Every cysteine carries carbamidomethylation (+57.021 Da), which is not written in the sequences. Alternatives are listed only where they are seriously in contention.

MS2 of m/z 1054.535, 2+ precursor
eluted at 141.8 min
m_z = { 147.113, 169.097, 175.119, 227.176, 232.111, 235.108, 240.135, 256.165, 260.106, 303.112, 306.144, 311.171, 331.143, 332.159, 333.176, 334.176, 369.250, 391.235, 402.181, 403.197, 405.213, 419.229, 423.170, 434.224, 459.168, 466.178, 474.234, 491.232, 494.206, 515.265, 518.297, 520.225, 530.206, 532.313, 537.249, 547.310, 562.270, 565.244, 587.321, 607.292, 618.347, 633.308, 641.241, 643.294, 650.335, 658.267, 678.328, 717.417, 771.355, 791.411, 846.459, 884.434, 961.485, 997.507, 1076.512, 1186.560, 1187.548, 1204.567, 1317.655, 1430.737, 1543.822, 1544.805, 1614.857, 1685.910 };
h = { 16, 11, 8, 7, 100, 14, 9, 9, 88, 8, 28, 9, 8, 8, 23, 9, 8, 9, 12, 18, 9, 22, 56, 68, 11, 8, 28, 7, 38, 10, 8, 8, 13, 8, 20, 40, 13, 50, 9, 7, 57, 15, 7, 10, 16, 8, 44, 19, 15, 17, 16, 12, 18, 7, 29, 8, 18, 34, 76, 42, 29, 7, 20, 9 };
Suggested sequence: CVYAALILQDDEVAITGEK (prob. 99%)
PTMs: only the fixed ones | Molecular formula: C92H150N22O32S | Share of listed intensity explained: 77% | Bond coverage: 16 of 18 | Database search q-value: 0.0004 | Protein match: Large ribosomal subunit protein P1 (rplp-1, P91913) | Species: Caenorhabditis elegans | Neutral mass: 2107.055 Da
Ions assigned:
* 147.113 = y1
* 227.176 = internal LI
* 232.111 = a2
* 235.108 = internal YA
* 256.165 = internal AAL
* 260.106 = b2
* 306.144 = internal YAA
* 333.176 = y3
* 334.176 = internal VYA
* 369.250 = internal AALI
* 405.213 = internal VYAA
* 419.229 = internal YAAL
* 423.170 = b3
* 434.224 = y4
* 494.206 = b4
* 537.249 = a5
* 547.310 = y5
* 565.244 = b5
* 618.347 = y6
* 650.335 = a6
* 678.328 = b6
* 717.417 = y7
* 791.411 = b7
* 846.459 = y8
* 961.485 = y9
* 1076.512 = y10
* 1186.560 = y11-18
* 1187.548 = y11-17
* 1204.567 = y11
* 1317.655 = y12
* 1430.737 = y13
* 1543.822 = y14
* 1614.857 = y15
* 1685.910 = y16

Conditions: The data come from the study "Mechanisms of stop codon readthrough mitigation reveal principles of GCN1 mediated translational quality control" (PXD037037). Species in the dataset: Caenorhabditis elegans and Homo sapiens. Digestion was done with trypsin. The fragmentation method was HCD, and the measurements were made on Q Exactive HF.